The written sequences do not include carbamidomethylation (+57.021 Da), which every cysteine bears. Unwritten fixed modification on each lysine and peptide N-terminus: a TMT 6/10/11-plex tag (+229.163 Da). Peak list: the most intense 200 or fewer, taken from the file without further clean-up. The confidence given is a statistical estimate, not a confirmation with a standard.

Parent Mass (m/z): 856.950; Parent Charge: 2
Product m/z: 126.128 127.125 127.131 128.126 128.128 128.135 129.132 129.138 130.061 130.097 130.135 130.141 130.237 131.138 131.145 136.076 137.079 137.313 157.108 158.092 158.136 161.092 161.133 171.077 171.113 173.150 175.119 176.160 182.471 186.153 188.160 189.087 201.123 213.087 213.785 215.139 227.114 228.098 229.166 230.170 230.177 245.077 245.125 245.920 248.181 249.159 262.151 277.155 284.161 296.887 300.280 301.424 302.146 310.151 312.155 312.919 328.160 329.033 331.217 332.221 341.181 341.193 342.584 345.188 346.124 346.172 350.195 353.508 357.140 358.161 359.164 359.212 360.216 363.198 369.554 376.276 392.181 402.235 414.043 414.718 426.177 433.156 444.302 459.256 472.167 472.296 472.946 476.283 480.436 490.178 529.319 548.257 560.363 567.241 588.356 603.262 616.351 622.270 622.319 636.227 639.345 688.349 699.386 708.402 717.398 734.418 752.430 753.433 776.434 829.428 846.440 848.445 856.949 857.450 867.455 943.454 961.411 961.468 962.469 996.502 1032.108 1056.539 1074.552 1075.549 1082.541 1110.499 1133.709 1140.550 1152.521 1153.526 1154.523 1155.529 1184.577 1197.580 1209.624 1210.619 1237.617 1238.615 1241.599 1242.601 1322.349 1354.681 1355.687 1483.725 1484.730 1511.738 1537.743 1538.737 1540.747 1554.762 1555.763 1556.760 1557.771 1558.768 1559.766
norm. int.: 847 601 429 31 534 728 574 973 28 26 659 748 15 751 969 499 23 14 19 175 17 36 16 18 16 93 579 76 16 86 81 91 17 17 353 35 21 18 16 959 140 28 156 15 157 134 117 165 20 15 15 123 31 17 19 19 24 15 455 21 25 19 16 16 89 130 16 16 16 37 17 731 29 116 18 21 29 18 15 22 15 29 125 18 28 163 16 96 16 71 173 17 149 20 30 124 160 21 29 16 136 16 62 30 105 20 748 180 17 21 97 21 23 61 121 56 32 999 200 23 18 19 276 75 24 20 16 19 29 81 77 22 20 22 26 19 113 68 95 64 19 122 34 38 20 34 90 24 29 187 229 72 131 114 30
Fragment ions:
y1 175.119
y2 262.151
y3 363.198
y4 476.283
y5 639.345
y6 752.430
y7 867.455
y8 996.502
y10 1184.577
y11 1241.599
y12 1354.681
b1 359.212
b2 472.296
b3 529.319
b4 616.351
b5 717.398
b6 846.440
b7 961.468
b8 1074.552
b9 1237.617
y1-H2O 157.108
y1-NH3 158.092
y2-NH3 245.125
y3-H2O 345.188
y3-NH3 346.172
y4-NH3 459.256
y5-NH3 622.319
y6-H2O 734.418
b5-H2O 699.386
b7-H2O 943.454
b8-H2O 1056.539
a1 331.217
a2 444.302
a4 588.356
a9 1209.624
precursor²⁺ 856.949
internal ST-CO 161.092
internal ST-H2O 171.077
internal LG 171.113
internal ST 189.087
internal IT 215.139
internal ED 245.077
internal IY-CO 249.159
internal IY 277.155
internal TED 346.124
internal EDI 358.161
internal DIY 392.181
internal STED 433.156
Imm-Y 136.076
whole tag 230.170
reporter ion 126.128
reporter ion 127.125
reporter ion 127.131
reporter ion 128.126
reporter ion 128.128
reporter ion 128.135
reporter ion 129.132
reporter ion 129.138
reporter ion 130.135
reporter ion 130.141
reporter ion 131.138
reporter ion 131.145
Imm-Y isotope 137.079
a1 isotope 332.221
internal EDI isotope 359.164
b1 isotope 360.216
y6 isotope 753.433
b7 isotope 962.469
b8 isotope 1075.549
a9 isotope 1210.619
b9 isotope 1238.615
y11 isotope 1242.601
y12 isotope 1355.687
Rank 1: ELGSTEDIYITSR - near certain
Modifications: only the fixed ones; Formula: C71[13C]4H122N17[15N]O27; Calculated monoisotopic mass: 1711.8831 Da; Share of listed intensity explained: 82%; Bonds covered: 12 of 12; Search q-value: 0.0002; Measured neutral mass: 1711.885 Da; Order taken from the database: none

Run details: This one is from Mus musculus. Hippocampus extracted with RIPA; insoluble pellet in 8 M urea/2% SDS, in-gel digestion, TMT labeling, basic pH RP-HPLC into 80 fractions, 2.5 h C18 nanoLC gradient, Q Exactive HF data-dependent MS/MS. Peptides were produced with trypsin as the protease. Instrument used: Q Exactive HF. Fragmentation used: HCD.